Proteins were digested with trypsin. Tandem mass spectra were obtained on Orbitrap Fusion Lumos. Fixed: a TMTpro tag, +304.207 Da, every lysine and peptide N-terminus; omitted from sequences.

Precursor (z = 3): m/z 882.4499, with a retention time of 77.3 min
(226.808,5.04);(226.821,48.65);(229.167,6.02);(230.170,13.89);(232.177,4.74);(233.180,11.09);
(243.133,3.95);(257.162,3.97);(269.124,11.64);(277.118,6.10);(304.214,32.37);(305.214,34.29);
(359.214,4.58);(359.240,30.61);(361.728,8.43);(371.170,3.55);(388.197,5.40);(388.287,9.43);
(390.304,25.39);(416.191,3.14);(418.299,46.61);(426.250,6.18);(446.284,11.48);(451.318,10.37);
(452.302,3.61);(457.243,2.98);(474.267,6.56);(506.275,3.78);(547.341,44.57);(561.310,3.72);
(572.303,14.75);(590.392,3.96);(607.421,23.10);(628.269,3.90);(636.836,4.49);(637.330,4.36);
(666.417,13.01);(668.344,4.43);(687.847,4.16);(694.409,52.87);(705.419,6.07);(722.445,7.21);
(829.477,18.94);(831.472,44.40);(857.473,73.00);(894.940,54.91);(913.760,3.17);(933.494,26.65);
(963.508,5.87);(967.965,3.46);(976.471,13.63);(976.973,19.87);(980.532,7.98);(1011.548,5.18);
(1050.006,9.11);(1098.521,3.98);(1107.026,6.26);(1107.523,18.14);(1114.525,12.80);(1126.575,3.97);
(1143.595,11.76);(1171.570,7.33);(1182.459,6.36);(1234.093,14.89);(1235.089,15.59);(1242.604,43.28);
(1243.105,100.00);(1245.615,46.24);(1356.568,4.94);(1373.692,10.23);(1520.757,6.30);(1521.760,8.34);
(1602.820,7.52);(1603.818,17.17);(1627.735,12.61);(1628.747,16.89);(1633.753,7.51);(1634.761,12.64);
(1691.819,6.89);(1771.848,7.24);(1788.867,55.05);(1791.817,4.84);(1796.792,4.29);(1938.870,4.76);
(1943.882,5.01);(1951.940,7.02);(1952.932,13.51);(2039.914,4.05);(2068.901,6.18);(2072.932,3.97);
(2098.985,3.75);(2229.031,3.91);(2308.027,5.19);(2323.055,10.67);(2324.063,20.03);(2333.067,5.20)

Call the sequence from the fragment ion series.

The precursor is at m/z 882.4499, its charge is 3+, and its neutral mass is 2644.328 Da.

y ions in order from the C-terminus, measured from water plus a proton (19.018):
y1 451.318: +432.300 = K(+304.21)
y2 607.421: +156.103 = R
y3 722.445: +115.024 = D
y5 980.532: +258.087 = tentatively E + E
y6 1143.595: +163.063 = Y
y? 1520.757: +377.162 = a gap, left open
y? 1691.819: +171.062 = a gap that could be G + N
y? 1788.867: +97.048 = P
y? 1951.940: +163.073 = Y
Between the last y ion and the whole peptide (MH+): 693.40 = a gap, left open

With a proton (1.007) as the starting point, the b ladder from the N-terminus reads:
b1 418.299: +417.292 = L/I with the terminal +304.21
b2 547.341: +129.042 = E
b3 694.409: +147.068 = F
b4 857.473: +163.064 = Y
b6 1011.548: +154.075 = a gap that could be G + P

Between the cleavages of b 1011.548 and y 1691.819, by the precursor mass: 57.02 = G
Between the cleavages of b 1011.548 and y 1520.757, by the precursor mass: 114.04 = N

Partial sequence: LEFYPGN[gap 377.162]Y[gap 258.087]DRK. Each L may be isoleucine.

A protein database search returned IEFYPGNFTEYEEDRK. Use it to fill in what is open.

Gap 377.162 -> FTE (377.159)
Gap 258.087 -> EE (258.085)
The whole peptide comes to 2644.331 Da, against 2644.328 measured.

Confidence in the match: 99%
What each peak is: 269.124 int(PGN), 277.118 int(EF), 304.214 y2++, 305.214 cleaved tag, 361.728 y3++, 390.304 a1, 416.191 int(PGNF), 418.299 b1, 426.250 y4++, 451.318 y1, 547.341 b2, 572.303 y6++, 590.392 y2-NH3, 607.421 y2, 666.417 a3, 694.409 b3, 705.419 y3-NH3, 722.445 y3, 829.477 a4, 857.473 b4, 894.940 y12++, 963.508 y5-NH3, 967.965 y13-NH3++, 976.471 y13++, 976.973 y13++ M+1, 980.532 y5, 1011.548 b6, 1050.006 y14++, 1114.525 y15++, 1126.575 y6-NH3, 1143.595 y6, 1520.757 y9, 1521.760 y9 M+1, 1691.819 y11, 1771.848 y12-NH3, 1788.867 y12, 1951.940 y13, 1952.932 y13 M+1